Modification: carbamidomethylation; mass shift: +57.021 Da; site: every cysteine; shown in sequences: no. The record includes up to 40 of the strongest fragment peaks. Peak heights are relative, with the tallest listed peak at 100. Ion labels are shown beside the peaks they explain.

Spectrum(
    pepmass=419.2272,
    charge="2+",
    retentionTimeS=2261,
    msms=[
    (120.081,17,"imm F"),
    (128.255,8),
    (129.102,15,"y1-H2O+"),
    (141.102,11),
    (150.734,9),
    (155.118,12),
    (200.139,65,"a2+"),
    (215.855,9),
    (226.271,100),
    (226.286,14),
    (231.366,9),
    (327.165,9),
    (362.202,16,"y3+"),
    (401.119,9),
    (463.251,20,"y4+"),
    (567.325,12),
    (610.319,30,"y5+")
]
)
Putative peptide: NIFTTNK 95%
Modifications: none; Chemical formula: C37H60N10O12; Calculated mass: 836.4392 Da; Intensity explained: 45%; Cleavages seen: 3 of 6; Neutral mass: 836.440 Da; Order not fixed by the main ion series: N1-I2, T5-K7

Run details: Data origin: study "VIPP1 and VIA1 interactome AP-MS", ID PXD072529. Species in the dataset: Synechocystis sp. PCC 6803 and Chlamydomonas reinhardtii. Sample conditions: extract: co-immunoprecipitation eluate, in-gel trypsin digest. Digestion: trypsin. Note that fragmentation was by HCD.